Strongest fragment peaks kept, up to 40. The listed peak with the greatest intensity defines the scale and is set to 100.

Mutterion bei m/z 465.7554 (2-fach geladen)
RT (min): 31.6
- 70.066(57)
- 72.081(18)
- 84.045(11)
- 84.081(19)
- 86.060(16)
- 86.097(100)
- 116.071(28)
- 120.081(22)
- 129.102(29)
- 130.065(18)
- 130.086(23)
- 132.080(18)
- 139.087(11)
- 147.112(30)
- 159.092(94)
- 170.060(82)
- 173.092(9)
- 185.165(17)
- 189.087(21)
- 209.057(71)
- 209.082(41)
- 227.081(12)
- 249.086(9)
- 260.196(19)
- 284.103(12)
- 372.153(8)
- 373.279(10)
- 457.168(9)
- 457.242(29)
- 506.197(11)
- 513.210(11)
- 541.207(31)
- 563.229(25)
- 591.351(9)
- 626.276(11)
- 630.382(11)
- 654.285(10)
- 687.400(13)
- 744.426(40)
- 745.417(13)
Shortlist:
1. WGGAGEIIK 0.99
Modifications: none; Explained intensity: 41%; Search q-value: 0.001; Source protein: Putative aldehyde dehydrogenase family 7 member A1 homolog (DDB_G0276821, P83401); Protein positions: 28-36; Species: Dictyostelium discoideum; Neutral mass: 929.496 Da; Order taken from the database: A4-E6
Interpreted peaks:
84.05  imm E-H2O
84.08  imm K-NH3
86.10  imm L/I
129.10  y1-H2O
130.09  y1-NH3
147.11  y1
159.09  imm W
260.20  y2
373.28  y3
457.24  p-NH3(2+)
630.38  y6
687.40  y7
744.43  y8

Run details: This sample is of Dictyostelium discoideum origin. Conditions of this sample: material: culture supernatant (secretome); treatment: starvation; time: 6 h; medium: phosphate buffer-sorbitol with 100 µM CaCl2. Enzyme used for proteolysis: trypsin. Instrument | Q Exactive.